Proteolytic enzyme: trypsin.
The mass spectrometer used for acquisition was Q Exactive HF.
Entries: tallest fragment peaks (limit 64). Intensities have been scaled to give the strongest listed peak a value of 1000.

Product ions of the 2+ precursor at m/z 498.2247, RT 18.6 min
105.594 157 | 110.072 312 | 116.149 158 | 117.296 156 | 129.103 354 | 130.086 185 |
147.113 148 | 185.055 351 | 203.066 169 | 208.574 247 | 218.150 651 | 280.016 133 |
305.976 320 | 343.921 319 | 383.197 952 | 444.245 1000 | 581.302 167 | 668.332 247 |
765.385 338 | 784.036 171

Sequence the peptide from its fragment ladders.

Precursor at m/z 498.2247 and 2+, hence neutral mass 994.435 Da.

y ladder from the C-terminus, baseline water + proton = 19.018:
y1 147.113: +128.095 = K
y2 218.150: +71.037 = A
y4 444.245: +226.095 = perhaps E + P (order unknown)
y5 581.302: +137.057 = H
y6 668.332: +87.030 = S
y7 765.385: +97.053 = P
Step from the last y ion to MH+: 230.06 = possibly D + D

So far the sequence reads [230.06]PSH[226.095]AK, with masses in place of the unread parts.

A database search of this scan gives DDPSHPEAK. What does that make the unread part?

230.06: DD, 230.054 by calculation
226.095: PE, 226.095 by calculation
Peptide mass: 994.436 Da (calculated).

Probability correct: 99%
Peak identities:
- y(1), 147.113
- y(2), 218.150
- y(4), 444.245
- y(5), 581.302
- y(6), 668.332
- y(7), 765.385
- y(7)^2, 383.197
- y(1)-H2O, 129.103
- y(1)-NH3, 130.086
- a(2), 203.066
- imm(H), 110.072